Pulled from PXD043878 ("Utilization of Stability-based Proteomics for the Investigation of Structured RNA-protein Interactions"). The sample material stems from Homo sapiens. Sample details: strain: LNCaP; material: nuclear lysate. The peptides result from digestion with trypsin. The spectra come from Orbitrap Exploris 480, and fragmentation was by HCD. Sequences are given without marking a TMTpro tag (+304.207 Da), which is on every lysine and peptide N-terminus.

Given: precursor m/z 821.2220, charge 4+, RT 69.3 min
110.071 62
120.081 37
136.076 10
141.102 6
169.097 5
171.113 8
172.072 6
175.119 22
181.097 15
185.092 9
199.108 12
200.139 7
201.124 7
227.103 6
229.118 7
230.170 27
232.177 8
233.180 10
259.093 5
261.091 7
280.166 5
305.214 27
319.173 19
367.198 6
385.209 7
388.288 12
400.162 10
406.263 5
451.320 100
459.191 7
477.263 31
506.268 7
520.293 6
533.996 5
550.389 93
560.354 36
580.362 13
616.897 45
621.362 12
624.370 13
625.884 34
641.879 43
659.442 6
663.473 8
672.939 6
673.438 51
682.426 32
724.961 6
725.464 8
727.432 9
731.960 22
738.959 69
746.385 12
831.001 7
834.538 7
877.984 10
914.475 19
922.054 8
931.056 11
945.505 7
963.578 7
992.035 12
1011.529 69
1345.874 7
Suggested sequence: GDPIKILMPSLSPTMEEGNIVK, probability 99%
Monoisotopic mass: 3280.8596 Da; Intensity explained: 50%; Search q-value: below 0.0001; Observed mass: 3280.859 Da; Residues the ladder does not order: G1-D2, P3-K5, P9-S10, L11-S12, P13-E16, G18-N19
Peak identities: y1 (451.320); y2 (550.389); b8++ (738.959); b7++ (673.438); b6++ (616.897); b5++ (560.354); b2 (477.263); cleaved tag (305.214); int. PT-H2O (181.097); int. PT (199.108); y11-NH3++ (746.385); b12++ (931.056); int. PS (185.092); y3 (663.473); b12-H2O++ (922.054); int. PT-CO (171.113); int. PTME (459.191); b10++ (831.001); int. PSLS (385.209); y5 (834.538); y6 (963.578); int. ME (261.091); b7 (1345.874); int. SL (201.124); int. GN (172.072); int. EE (259.093)